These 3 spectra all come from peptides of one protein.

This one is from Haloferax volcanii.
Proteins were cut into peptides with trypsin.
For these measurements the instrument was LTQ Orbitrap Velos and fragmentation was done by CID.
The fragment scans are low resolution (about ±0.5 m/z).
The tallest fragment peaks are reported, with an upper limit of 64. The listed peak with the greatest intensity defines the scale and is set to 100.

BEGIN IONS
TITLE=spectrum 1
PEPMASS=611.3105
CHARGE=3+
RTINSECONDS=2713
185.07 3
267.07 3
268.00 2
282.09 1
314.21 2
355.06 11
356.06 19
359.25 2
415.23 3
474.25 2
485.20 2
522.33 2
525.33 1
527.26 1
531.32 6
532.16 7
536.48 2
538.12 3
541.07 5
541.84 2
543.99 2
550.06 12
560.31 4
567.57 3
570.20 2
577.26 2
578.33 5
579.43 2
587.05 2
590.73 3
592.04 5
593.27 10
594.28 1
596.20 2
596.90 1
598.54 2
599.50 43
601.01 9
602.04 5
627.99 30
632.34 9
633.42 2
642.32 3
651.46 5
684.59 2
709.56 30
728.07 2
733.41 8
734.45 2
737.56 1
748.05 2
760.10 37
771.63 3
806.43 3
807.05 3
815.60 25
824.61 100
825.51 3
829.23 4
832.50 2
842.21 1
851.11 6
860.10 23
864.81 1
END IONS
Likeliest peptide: LAETYGVEHVTTGDALR (confidence 99%)
Fragment ions: y15++ at 824.61; y11++ at 599.50; y14++ at 760.10; y12++ at 627.99; y13++ at 709.56; y15-H2O++ or y8-NH3+ at 815.60; y16++ at 860.10; y10++ or y15+++ at 550.06; b11++ at 601.01; y6+ at 632.34; y7+ at 733.41; y5+ at 531.32; b5+ at 578.33; b12++ at 651.46; b5-H2O+ at 560.31; b4+ at 415.23; b2+ at 185.07; y9++ at 485.20; y6+ iso1 at 633.42; b5+ iso1 at 579.43

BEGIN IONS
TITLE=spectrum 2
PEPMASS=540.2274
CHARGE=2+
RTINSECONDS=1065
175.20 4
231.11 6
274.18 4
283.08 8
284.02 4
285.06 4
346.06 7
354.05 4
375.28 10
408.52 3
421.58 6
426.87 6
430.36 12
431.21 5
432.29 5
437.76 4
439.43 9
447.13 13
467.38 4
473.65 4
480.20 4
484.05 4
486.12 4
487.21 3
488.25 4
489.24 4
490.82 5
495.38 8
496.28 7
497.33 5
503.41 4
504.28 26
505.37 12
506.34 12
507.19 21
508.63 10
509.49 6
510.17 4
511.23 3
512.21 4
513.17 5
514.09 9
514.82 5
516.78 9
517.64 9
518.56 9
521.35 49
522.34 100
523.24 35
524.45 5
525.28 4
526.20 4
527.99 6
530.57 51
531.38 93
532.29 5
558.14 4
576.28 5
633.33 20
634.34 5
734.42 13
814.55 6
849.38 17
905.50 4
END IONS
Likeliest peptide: DDDTEETVR (confidence 99%)
Fragment ions: precursor-H2O++ at 531.38; y4+ at 504.28; y5+ at 633.33; y7+ at 849.38; b4+ at 447.13; y6+ at 734.42; y3+ at 375.28; b3+ at 346.06; b2+ at 231.11; y5+ iso1 at 634.34; b5+ at 576.28; b5-H2O+ at 558.14; y1+ at 175.20; y2+ at 274.18

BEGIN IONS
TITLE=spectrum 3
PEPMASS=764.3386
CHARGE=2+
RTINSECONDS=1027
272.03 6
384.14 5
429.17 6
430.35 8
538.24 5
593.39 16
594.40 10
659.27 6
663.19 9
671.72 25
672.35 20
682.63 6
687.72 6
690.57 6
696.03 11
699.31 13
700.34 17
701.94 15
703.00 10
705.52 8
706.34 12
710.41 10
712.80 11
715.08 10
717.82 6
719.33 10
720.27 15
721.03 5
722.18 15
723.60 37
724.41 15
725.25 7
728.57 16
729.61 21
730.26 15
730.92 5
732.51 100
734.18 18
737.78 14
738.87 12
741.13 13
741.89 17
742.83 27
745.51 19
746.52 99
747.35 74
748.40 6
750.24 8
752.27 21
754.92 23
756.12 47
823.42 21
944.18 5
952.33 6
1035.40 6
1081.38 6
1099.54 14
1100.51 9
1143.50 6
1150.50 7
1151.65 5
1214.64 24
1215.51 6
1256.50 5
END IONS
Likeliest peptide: ANKDM(+15.99)ETEYGTPR (confidence 99%)
Fragment ions: y10+ at 1214.64; y7+ at 823.42; y5+ at 593.39; y6+ at 722.18; y9+ at 1099.54; y9+ iso1 at 1100.51; y4+ at 430.35; y2+ at 272.03; y10+ iso1 at 1215.51; y8+ at 952.33; b4+ at 429.17; b11+ at 1256.50

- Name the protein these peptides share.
  Adenylate kinase (adk, A0A558G9H6).

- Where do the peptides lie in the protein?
  LAETYGVEHVTTGDALR (22-38), ANKDMETEYGTPR (39-51), DDDTEETVR (154-162).

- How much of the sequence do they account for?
  Covered residues: 39/208 (19%).